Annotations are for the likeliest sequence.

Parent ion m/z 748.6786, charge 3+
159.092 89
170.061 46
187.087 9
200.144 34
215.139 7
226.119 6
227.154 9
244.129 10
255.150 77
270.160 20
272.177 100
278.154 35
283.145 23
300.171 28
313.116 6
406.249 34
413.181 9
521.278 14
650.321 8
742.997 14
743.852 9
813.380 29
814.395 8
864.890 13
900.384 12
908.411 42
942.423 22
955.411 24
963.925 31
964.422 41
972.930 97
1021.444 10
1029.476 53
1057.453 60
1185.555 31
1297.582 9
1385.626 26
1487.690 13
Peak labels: {"immonium W": 159.09, "int(KD)": 244.13, "a2": 272.18, "y2": 278.15, "b2": 300.17, "y3": 406.25, "y4": 521.28, "y5": 650.32, "precursor-NH3^3": 743.00, "y12^2": 743.85, "y6": 813.38, "y14^2": 864.89, "y15^2": 908.41, "y7": 942.42, "y16-H2O^2": 963.93, "y16-NH3^2": 964.42, "y16^2": 972.93, "y17^2": 1029.48, "y8": 1057.45, "y9": 1185.56, "y10-NH3": 1297.58, "y11": 1385.63}
Putative peptide: WLESNQTAEKDEYEDKMK (99%)
Formula: C96H146N24O36S
Calculated monoisotopic mass: 2243.0052 Da
Precursor mass error: +3.9 ppm
Intensity explained: 72%
Backbone bonds with an ion: 14 of 17
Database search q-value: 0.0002
Protein match: Heat shock cognate 70 kDa protein 1 (hspB, P36415)
Neutral mass: 2243.014 Da
Order not shown by the fragments: N5-Q6, A8-E9, M17-K18

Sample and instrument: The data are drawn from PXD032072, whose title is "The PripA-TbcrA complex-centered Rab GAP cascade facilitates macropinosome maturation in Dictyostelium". Derived from Dictyostelium discoideum. Peptides were generated by digestion with trypsin. Recorded with HCD fragmentation (instrument: Q Exactive).